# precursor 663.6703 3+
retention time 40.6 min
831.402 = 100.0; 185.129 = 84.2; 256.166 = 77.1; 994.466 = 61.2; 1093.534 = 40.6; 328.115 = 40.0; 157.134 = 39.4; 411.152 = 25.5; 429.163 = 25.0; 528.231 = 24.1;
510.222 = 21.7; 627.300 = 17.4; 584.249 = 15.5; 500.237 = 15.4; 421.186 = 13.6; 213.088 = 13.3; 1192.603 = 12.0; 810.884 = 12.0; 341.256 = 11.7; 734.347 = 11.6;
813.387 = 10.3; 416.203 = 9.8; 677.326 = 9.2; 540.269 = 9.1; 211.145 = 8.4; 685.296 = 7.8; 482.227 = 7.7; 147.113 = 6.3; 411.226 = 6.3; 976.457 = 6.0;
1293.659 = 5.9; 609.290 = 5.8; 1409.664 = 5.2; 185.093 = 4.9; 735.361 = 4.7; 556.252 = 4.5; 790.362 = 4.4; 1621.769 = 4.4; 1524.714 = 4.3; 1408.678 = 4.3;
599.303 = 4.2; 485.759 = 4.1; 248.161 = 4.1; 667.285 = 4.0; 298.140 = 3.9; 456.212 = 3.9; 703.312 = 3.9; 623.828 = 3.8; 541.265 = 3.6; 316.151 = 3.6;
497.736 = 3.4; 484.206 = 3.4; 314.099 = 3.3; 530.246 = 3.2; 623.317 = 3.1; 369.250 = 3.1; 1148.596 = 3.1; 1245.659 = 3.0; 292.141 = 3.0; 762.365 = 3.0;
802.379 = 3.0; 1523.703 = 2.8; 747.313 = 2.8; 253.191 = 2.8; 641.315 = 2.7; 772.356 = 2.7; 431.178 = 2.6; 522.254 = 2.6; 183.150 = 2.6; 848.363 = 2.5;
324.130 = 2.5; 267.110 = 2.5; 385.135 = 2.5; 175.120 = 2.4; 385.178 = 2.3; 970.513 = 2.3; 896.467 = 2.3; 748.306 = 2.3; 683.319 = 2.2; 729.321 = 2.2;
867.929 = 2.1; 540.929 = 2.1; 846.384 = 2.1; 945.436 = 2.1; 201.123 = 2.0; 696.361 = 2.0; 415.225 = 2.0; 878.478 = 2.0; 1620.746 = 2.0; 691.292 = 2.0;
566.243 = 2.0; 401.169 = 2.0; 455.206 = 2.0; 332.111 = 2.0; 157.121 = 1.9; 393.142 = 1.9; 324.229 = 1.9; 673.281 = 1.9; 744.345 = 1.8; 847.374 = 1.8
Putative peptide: LAALPDDTVVYPGHEYTK, probability 99%
Mods: none
Formula: C91H137N21O29
Calculated monoisotopic mass: 1987.9891 Da
Cleavages seen: 16 of 17
Order taken from the database: L1-A2
Peak labels:
| m/z | ion |
|---|---|
| 147.11 | y1 |
| 157.13 | a2 |
| 183.15 | int(LP-CO) |
| 185.09 | int(PD-CO) |
| 185.13 | b2 |
| 201.12 | int(TV) |
| 211.15 | int(LP) |
| 213.09 | int(PD) |
| 248.16 | y2 |
| 256.17 | b3 |
| 267.11 | int(HE) |
| 292.14 | int(PGH) |
| 298.14 | int(DTV-H2O) |
| 314.10 | int(DDT-H2O) |
| 316.15 | int(DTV) |
| 324.13 | int(GHE) |
| 328.12 | int(PDD) |
| 332.11 | int(DDT) |
| 341.26 | a4 |
| 369.25 | b4 |
| 411.23 | y3 |
| 416.20 | y7^2 |
| 421.19 | int(PGHE) |
| 429.16 | int(PDDT) |
| 431.18 | int(DDTV) |
| 455.21 | int(YPGH) |
| 497.74 | y8^2 |
| 522.25 | y4-H2O |
| 528.23 | int(PDDTV) |
| 540.27 | y4 |
| 584.25 | int(PGHEY) |
| 627.30 | int(PDDTVV) |
| 677.33 | y5 |
| 685.30 | int(PGHEYT) |
| 696.36 | b7 |
| 734.35 | y6 |
| 802.38 | y14-NH3^2 |
| 810.88 | y14^2 |
| 813.39 | y7-H2O |
| 831.40 | y7 |
| 896.47 | b9 |
| 976.46 | y8-H2O |
| 994.47 | y8 |
| 1093.53 | y9 |
| 1192.60 | y10 |
| 1293.66 | y11 |
| 1408.68 | y12 |
| 1523.70 | y13 |
| 1524.71 | y13 isotope |
| 1620.75 | y14 |

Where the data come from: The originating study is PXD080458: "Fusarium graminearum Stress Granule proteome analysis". Source species: Fusarium graminearum. Experimental condition: extract: stress granule-enriched fraction. The peptides result from digestion with trypsin. Acquired on Q Exactive.